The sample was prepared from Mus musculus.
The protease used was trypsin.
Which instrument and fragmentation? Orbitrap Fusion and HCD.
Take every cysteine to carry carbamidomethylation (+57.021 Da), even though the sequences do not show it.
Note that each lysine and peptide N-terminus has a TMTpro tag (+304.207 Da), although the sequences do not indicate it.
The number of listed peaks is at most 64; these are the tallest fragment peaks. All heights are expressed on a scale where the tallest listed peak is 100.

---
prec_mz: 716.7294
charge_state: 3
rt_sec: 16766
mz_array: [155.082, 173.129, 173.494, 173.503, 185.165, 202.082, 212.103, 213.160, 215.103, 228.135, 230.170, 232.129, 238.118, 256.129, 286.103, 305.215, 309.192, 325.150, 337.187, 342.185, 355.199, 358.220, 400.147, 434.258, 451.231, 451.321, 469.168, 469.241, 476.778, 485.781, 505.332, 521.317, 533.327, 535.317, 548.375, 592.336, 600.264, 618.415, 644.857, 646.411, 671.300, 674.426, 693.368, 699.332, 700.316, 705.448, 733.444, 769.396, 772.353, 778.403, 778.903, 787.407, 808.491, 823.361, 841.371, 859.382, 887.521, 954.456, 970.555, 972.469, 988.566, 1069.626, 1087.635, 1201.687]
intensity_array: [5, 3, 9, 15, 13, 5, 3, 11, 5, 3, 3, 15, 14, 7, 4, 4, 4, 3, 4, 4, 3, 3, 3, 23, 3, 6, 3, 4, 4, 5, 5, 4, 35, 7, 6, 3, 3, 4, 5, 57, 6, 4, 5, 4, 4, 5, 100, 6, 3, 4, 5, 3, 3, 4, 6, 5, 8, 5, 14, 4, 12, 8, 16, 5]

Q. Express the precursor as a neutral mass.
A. M = (m/z − 1.00728) × 3 = 2147.166 Da.

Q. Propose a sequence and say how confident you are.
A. EVLSPGTVNSDTSLVLVN
Assignment confidence: high, 99%
Could also be: n/a

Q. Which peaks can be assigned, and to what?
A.
m/z 155.082: PG internal
m/z 185.165: VL-28 internal
m/z 202.082: NS internal
m/z 213.160: VL internal
m/z 215.103: y2-17
m/z 232.129: y2
m/z 238.118: PGT-18 internal
m/z 256.129: PGT internal
m/z 305.215: whole tag
m/z 355.199: LSPG internal
m/z 434.258: b1
m/z 469.241: PGTVN internal
m/z 505.332: a2
m/z 533.327: b2
m/z 618.415: a3
m/z 646.411: b3
m/z 705.448: a4
m/z 733.444: b4
m/z 887.521: b6
m/z 970.555: b7-18
m/z 988.566: b7
m/z 1069.626: b8-18
m/z 1087.635: b8
m/z 1201.687: b9

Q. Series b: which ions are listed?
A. b1, b2, b3, b4, b6, b7, b8 and b9.

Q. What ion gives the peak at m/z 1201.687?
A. The peak at m/z 1201.687 comes from b9, that is, the first 9 residues (EVLSPGTVN), charge 1+.

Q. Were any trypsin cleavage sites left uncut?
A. Count: 0.